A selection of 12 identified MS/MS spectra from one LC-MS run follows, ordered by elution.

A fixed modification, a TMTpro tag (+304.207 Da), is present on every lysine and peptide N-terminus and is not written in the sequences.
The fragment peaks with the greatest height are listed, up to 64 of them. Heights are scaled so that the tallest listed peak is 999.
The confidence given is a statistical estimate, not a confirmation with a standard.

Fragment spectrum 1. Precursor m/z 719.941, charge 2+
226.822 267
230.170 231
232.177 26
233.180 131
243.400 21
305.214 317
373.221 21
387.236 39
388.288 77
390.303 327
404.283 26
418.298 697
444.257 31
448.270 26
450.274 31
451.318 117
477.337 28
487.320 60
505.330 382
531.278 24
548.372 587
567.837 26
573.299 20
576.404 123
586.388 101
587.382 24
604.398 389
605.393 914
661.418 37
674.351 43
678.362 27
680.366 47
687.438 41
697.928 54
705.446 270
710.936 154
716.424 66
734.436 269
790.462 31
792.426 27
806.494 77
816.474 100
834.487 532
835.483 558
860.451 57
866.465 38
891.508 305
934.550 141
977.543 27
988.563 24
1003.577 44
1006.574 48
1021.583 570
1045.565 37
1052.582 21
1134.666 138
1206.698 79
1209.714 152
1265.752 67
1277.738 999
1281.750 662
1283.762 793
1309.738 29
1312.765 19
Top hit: ISVTEGPK 99%
Formula: C52[13C]14H113N11[15N]4O19
Theoretical neutral mass: 1437.8688 Da
Protein: Uncharacterized protein (Bd2223, Q6ML03)
Organism: Bdellovibrio bacteriovorus
Precursor neutral mass: 1437.867 Da
Peak assignments: 451.318 y1 | 548.372 y2 | 605.393 y3 | 734.436 y4 | 835.483 y5 | 934.550 y6 | 1021.583 y7 | 418.298 b1 | 505.330 b2 | 604.398 b3 | 705.446 b4 | 834.487 b5 | 891.508 b6 | 988.563 b7 | 587.382 y3-H2O | 716.424 y4-H2O | 1003.577 y7-H2O | 487.320 b2-H2O | 586.388 b3-H2O | 687.438 b4-H2O | 816.474 b5-H2O | 390.303 a1 | 477.337 a2 | 576.404 a3 | 806.494 a5 | 710.936 precursor-H2O 2+ | 305.214 tag ion

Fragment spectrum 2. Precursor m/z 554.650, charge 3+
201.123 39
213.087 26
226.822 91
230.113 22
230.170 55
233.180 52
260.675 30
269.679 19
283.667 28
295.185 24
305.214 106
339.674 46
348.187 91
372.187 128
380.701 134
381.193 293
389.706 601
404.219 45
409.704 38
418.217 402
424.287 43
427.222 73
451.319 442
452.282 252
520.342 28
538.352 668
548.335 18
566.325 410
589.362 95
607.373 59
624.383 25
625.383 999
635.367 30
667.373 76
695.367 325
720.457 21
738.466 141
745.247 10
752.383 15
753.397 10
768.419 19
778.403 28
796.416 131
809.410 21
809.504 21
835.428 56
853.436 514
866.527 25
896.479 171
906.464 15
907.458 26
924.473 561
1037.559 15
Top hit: FNETGALSSK 99%
Formula: C61[13C]14H122N14[15N]4O23
Theoretical neutral mass: 1660.9281 Da
Protein: Uncharacterized protein (Bd3604, Q6MHE5)
Organism: Bdellovibrio bacteriovorus
Precursor neutral mass: 1660.928 Da
Peak assignments: 451.319 y1 | 538.352 y2 | 269.679 y2 2+ | 625.383 y3 | 738.466 y4 | 809.504 y5 | 866.527 y6 | 452.282 b1 | 566.325 b2 | 695.367 b3 | 796.416 b4 | 853.436 b5 | 924.473 b6 | 1037.559 b7 | 520.342 y2-H2O | 260.675 y2-H2O 2+ | 607.373 y3-H2O | 720.457 y4-H2O | 778.403 b4-H2O | 835.428 b5-H2O | 906.464 b6-H2O | 424.287 a1 | 667.373 a3 | 768.419 a4 | 896.479 a6 | 201.123 LS internal | 230.113 TGA internal | 305.214 tag ion

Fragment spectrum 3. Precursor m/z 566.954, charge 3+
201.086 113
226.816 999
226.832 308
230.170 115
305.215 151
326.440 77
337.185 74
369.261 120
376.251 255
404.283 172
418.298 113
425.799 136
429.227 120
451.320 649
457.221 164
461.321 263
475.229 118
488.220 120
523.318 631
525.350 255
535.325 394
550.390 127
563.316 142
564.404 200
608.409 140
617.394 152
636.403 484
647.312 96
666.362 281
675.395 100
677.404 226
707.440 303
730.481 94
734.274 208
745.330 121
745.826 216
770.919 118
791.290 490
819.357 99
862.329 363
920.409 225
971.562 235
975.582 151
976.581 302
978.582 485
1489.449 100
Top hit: VMMLTGDNEGTAR 90%
Formula: C63[13C]7H120N18[15N]2O24S2
Theoretical neutral mass: 1697.8401 Da
Protein: Copper-transporting ATPase copA (copA, Q6ML02)
Organism: Bdellovibrio bacteriovorus
Precursor neutral mass: 1697.840 Da
Peak assignments: 647.312 y6 | 819.357 y8 | 920.409 y9 | 404.283 b1 | 535.325 b2 | 666.362 b3 | 305.215 tag ion

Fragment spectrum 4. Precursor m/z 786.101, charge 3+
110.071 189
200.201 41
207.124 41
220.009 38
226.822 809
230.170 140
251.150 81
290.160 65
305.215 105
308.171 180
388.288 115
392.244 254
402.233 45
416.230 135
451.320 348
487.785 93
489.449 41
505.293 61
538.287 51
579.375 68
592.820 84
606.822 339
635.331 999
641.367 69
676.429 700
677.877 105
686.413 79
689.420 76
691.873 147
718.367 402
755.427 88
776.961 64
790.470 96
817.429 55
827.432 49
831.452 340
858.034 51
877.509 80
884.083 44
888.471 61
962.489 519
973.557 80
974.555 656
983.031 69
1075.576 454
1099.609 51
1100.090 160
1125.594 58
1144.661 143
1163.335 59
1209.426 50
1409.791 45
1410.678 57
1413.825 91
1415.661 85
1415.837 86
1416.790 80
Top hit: SPGGDIMIHGLPSNPQK 99%
Formula: C91[13C]14H172N24[15N]4O30S
Theoretical neutral mass: 2355.2866 Da
Protein: L,D-TPase catalytic domain-containing protein (Bd0553, Q6MQC2)
Organism: Bdellovibrio bacteriovorus
Precursor neutral mass: 2355.281 Da
Peak assignments: 451.320 y1 | 579.375 y2 | 676.429 y3 | 790.470 y4 | 877.509 y5 | 974.555 y6 | 487.785 y6 2+ | 1144.661 y8 | 641.367 y9 2+ | 983.031 y16 2+ | 392.244 b1 | 718.367 b5 | 831.452 b6 | 962.489 b7 | 1075.576 b8 | 606.822 b9 2+ | 635.331 b10 2+ | 691.873 b11 2+ | 251.150 IH internal | 308.171 IHG internal | 110.071 imm(H) | 305.215 tag ion

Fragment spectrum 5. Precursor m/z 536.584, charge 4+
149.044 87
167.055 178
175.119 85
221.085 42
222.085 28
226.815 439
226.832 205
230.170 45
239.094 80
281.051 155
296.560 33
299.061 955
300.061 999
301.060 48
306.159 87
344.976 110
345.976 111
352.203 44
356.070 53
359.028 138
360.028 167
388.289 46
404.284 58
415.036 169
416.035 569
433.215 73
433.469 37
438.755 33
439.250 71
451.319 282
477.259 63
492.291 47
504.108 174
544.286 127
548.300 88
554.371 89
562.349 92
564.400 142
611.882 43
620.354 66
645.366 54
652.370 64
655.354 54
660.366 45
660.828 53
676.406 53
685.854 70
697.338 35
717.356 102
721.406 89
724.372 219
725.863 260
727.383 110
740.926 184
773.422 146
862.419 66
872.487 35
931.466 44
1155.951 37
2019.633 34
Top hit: GSLLKDEEVIK 90%
Formula: C78[13C]21H170N16[15N]6O28
Theoretical neutral mass: 2142.3082 Da
Protein: Predicted Zn-dependent protease (Bd0699, Q6MPY9)
Organism: Bdellovibrio bacteriovorus
Precursor neutral mass: 2142.307 Da
Peak assignments: 451.319 y1 | 564.400 y2 | 562.349 b3 | 554.371 b5 2+ | 611.882 b6 2+ | 676.406 b7 2+ | 740.926 b8 2+

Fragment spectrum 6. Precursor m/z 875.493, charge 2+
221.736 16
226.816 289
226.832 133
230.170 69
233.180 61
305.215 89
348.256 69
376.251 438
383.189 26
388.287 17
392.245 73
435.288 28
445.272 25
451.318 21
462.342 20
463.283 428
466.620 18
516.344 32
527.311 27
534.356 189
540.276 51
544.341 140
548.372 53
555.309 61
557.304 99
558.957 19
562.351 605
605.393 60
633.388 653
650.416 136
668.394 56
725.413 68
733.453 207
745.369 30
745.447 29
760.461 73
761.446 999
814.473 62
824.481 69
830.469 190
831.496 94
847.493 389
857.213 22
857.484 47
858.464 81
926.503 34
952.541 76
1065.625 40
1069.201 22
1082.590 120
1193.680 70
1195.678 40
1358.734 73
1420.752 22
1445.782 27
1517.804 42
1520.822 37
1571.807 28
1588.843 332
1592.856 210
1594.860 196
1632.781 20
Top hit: SYIGVQIQPGLDR 90%
Formula: C72[13C]7H129N19[15N]2O23
Theoretical neutral mass: 1748.9746 Da
Protein: ABC-type organic solvent transporter, solute-binding periplasmic protein (Bd3120, Q6MIN3)
Organism: Bdellovibrio bacteriovorus
Precursor neutral mass: 1748.971 Da
Peak assignments: 557.304 y5 | 926.503 y8 | 1082.590 y10 | 1195.678 y11 | 1358.734 y12 | 392.245 b1 | 555.309 b2 | 668.394 b3 | 725.413 b4 | 824.481 b5 | 952.541 b6 | 1065.625 b7 | 1193.680 b8 | 540.276 y5-NH3 | 527.311 a2 | 305.215 tag ion

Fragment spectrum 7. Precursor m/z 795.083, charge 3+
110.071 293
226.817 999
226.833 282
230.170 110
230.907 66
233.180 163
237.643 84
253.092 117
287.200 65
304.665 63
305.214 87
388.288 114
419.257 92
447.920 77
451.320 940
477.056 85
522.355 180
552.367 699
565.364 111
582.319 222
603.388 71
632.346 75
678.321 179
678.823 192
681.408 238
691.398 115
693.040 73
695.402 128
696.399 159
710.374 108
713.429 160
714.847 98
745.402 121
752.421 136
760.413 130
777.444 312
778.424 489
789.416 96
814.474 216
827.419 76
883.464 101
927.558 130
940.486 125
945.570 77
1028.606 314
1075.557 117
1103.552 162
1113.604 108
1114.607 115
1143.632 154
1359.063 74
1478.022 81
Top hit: NYIGMGYHDTITPTVIQR 99%
Formula: C100[13C]7H168N26[15N]2O31S
Theoretical neutral mass: 2382.2327 Da
Protein: Glycine dehydrogenase (decarboxylating) (gcvP, Q6MPZ6)
Organism: Bdellovibrio bacteriovorus
Precursor neutral mass: 2382.227 Da
Peak assignments: 713.429 y6 | 814.474 y7 | 927.558 y8 | 1028.606 y9 | 1143.632 y10 | 419.257 b1 | 582.319 b2 | 695.402 b3 | 752.421 b4 | 883.464 b5 | 940.486 b6 | 1103.552 b7 | 678.321 b9 2+ | 696.399 y6-NH3 | 1075.557 a7 | 110.071 imm(H) | 305.214 tag ion | 678.823 b9 2+ iso1

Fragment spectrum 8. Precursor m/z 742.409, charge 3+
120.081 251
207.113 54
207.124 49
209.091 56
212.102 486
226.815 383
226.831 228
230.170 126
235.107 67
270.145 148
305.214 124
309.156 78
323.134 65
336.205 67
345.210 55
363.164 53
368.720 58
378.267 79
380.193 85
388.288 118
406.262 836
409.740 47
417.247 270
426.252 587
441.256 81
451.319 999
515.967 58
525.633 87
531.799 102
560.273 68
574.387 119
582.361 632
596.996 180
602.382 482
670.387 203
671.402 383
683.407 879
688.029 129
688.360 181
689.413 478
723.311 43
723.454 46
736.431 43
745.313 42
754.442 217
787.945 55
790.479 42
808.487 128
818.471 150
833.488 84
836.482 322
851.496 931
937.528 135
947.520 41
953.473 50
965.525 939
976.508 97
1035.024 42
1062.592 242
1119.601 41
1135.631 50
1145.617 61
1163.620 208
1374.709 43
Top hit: TPVSFEPTPNPATMK 99%
Formula: C88[13C]14H163N19[15N]4O29S
Theoretical neutral mass: 2224.2059 Da
Protein: NifU related protein (Bd2341, Q6MKP7)
Organism: Bdellovibrio bacteriovorus
Precursor neutral mass: 2224.205 Da
Peak assignments: 451.319 y1 | 582.361 y2 | 683.407 y3 | 754.442 y4 | 851.496 y5 | 426.252 y5 2+ | 531.799 y7 2+ | 406.262 b1 | 602.382 b3 | 689.413 b4 | 836.482 b5 | 965.525 b6 | 1163.620 b8 | 1374.709 b10 | 736.431 y4-H2O | 368.720 y4-H2O 2+ | 833.488 y5-H2O | 417.247 y5-H2O 2+ | 671.402 b4-H2O | 818.471 b5-H2O | 947.520 b6-H2O | 1145.617 b8-H2O | 378.267 a1 | 574.387 a3 | 808.487 a5 | 937.528 a6 | 1135.631 a8 | 207.113 SF-CO internal | 212.102 PN internal | 235.107 SF internal | 270.145 PAT internal | 309.156 PNP internal | 380.193 PNPA internal | 560.273 PVSFE internal | 120.081 imm(F) | 305.214 tag ion

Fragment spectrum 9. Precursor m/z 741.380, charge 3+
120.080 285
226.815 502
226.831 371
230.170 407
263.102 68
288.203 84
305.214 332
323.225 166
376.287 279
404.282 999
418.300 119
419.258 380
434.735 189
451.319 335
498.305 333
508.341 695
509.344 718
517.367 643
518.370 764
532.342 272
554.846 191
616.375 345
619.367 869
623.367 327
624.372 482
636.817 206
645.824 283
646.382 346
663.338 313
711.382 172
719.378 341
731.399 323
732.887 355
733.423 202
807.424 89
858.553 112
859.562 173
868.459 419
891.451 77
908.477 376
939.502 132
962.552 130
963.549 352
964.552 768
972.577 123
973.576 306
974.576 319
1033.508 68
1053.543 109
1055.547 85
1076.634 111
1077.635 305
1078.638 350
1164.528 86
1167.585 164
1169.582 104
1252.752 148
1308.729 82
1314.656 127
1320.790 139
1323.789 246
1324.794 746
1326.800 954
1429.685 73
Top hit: NINFDFNNAHDLNTLR 99%
Formula: C91[13C]7H149N27[15N]2O30
Theoretical neutral mass: 2221.1201 Da
Protein: Thoeris protein ThsB TIR-like domain-containing protein (Bd1459, Q6MN07)
Organism: Bdellovibrio bacteriovorus
Precursor neutral mass: 2221.118 Da
Peak assignments: 288.203 y2 | 616.375 y5 | 731.399 y6 | 868.459 y7 | 434.735 y7 2+ | 939.502 y8 | 1053.543 y9 | 1167.585 y10 | 1314.656 y11 | 1429.685 y12 | 419.258 b1 | 532.342 b2 | 646.382 b3 | 908.477 b5 | 1055.547 b6 | 1169.582 b7 | 891.451 b5-NH3 | 120.080 imm(F) | 305.214 tag ion

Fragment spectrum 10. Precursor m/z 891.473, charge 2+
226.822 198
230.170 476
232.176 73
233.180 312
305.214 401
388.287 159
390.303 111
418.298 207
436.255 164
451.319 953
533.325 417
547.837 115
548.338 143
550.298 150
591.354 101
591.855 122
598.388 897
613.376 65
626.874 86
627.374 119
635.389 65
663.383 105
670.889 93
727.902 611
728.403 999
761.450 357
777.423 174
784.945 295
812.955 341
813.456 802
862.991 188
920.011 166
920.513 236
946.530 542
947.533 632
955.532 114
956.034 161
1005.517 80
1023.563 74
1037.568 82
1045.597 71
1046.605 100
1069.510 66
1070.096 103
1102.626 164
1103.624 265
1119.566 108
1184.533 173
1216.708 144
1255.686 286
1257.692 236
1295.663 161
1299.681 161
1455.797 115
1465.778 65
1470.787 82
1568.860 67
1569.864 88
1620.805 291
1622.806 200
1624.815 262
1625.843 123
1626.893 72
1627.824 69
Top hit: MNLNYEDFK 99%
Formula: C68[13C]14H126N14[15N]4O23S
Theoretical neutral mass: 1780.9315 Da
Protein: Membrane-bound lytic murein transglycosylase D (mltD, Q6MNV5)
Organism: Bdellovibrio bacteriovorus
Precursor neutral mass: 1780.931 Da
Peak assignments: 451.319 y1 | 598.388 y2 | 1005.517 y5 | 1119.566 y6 | 436.255 b1 | 550.298 b2 | 663.383 b3 | 777.423 b4 | 635.389 a3 | 305.214 tag ion
Further peaks fit a co-eluting peptide: LDKESASDLGVGGAYFK (3+), giving 533.325 b2 | 761.450 y3 | 946.530 y6 | 1045.597 y7 | 1102.626 y8

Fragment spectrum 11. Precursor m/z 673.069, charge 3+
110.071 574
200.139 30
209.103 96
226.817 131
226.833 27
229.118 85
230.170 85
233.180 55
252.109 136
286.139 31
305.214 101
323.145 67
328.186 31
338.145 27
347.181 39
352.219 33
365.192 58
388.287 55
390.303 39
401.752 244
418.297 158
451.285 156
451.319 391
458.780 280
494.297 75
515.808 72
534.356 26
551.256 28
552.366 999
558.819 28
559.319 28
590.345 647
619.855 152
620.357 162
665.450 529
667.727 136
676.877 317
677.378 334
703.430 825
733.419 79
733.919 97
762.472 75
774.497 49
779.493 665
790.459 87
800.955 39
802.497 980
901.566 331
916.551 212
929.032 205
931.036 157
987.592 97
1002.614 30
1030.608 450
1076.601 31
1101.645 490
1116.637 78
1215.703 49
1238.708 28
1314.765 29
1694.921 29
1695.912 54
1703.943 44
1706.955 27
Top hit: LGDIVVEAHNITK 99%
Formula: C78[13C]14H155N19[15N]4O26
Theoretical neutral mass: 2016.1865 Da
Protein: Energy-dependent translational throttle protein EttA (ettA, Q6MNC7)
Organism: Bdellovibrio bacteriovorus
Precursor neutral mass: 2016.185 Da
Peak assignments: 451.319 y1 | 552.366 y2 | 665.450 y3 | 779.493 y4 | 916.551 y5 | 458.780 y5 2+ | 987.592 y6 | 494.297 y6 2+ | 1116.637 y7 | 558.819 y7 2+ | 1215.703 y8 | 1314.765 y9 | 418.297 b1 | 590.345 b3 | 703.430 b4 | 802.497 b5 | 901.566 b6 | 1030.608 b7 | 1101.645 b8 | 1238.708 b9 | 619.855 b9 2+ | 676.877 b10 2+ | 733.419 b11 2+ | 534.356 y2-H2O | 762.472 y4-NH3 | 390.303 a1 | 774.497 a5 | 1002.614 a7 | 209.103 AH internal | 229.118 DI internal | 252.109 HN internal | 286.139 GDI internal | 323.145 AHN internal | 328.186 DIV internal | 338.145 EAH internal | 365.192 HNI internal | 110.071 imm(H) | 305.214 tag ion | 559.319 y7 2+ iso1 | 620.357 b9 2+ iso1 | 677.378 b10 2+ iso1 | 733.919 b11 2+ iso1

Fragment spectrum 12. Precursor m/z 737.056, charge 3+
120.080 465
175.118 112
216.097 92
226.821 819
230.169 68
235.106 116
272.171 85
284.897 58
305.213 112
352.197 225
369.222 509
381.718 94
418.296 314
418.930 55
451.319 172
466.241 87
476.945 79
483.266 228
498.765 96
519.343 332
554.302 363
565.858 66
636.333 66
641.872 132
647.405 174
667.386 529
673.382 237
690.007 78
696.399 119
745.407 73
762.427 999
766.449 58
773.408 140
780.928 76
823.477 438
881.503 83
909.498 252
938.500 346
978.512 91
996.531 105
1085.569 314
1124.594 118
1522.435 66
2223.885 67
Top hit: LTQDFSQFDGVLANPPR 99%
Formula: C93[13C]7H154N24[15N]2O30
Theoretical neutral mass: 2208.1500 Da
Protein: Uncharacterized RNA methyltransferase Bd2056 (Bd2056, Q6MLF5)
Organism: Bdellovibrio bacteriovorus
Precursor neutral mass: 2208.146 Da
Peak assignments: 175.118 y1 | 272.171 y2 | 369.222 y3 | 483.266 y4 | 554.302 y5 | 667.386 y6 | 766.449 y7 | 823.477 y8 | 938.500 y9 | 1085.569 y10 | 418.296 b1 | 519.343 b2 | 647.405 b3 | 762.427 b4 | 909.498 b5 | 996.531 b6 | 1124.594 b7 | 352.197 y3-NH3 | 466.241 y4-NH3 | 745.407 b4-NH3 | 978.512 b6-H2O | 881.503 a5 | 216.097 SQ internal | 235.106 FS internal | 120.080 imm(F) | 305.213 tag ion

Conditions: The sample was obtained from Bdellovibrio bacteriovorus HD100. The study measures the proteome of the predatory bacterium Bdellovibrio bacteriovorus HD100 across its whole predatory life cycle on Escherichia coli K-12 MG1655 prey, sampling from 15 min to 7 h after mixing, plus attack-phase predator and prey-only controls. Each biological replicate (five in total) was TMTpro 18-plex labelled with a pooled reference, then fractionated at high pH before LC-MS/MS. Sample conditions: strain: HD100 and K-12 MG1655; material: cell pellet; genotype: wild type; medium: Ca/HEPES buffer. Peptides were produced with trypsin as the protease. What were the spectra measured on? Orbitrap Fusion Lumos.